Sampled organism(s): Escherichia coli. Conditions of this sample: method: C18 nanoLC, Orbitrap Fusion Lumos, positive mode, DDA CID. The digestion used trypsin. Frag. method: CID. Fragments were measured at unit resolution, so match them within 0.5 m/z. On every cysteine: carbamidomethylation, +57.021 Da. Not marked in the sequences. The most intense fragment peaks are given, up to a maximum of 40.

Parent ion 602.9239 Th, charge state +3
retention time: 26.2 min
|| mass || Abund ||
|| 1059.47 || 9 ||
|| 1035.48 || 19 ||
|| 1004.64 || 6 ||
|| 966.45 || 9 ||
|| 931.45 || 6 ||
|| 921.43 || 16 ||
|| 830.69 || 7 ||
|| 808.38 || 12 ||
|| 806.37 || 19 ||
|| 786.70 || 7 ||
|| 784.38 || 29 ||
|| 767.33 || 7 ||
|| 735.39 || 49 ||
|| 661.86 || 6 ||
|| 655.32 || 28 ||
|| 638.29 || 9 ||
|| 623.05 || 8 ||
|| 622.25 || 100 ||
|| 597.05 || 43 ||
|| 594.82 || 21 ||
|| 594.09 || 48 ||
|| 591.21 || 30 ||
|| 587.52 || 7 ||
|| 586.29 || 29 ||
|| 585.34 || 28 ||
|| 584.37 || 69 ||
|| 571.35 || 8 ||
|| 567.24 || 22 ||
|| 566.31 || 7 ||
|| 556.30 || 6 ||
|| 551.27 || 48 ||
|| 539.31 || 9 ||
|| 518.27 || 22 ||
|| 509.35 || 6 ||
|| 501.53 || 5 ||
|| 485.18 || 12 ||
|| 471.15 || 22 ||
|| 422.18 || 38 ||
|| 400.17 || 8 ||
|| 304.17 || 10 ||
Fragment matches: 485.18 [y3+] | 586.29 [y4+] | 501.53 [y8++] | 786.70 [y13++] | 830.69 [y14++] | 806.37 [b7+] | 921.43 [b8+] | 661.86 [b12++] | 304.17 [y2-H2O+] | 597.05 [precursor-H2O+++]
Best hit: FSDNKDVDGDQTYM[Oxidation]R
Reliability: 65%
Precursor neutral mass: 1805.750 Da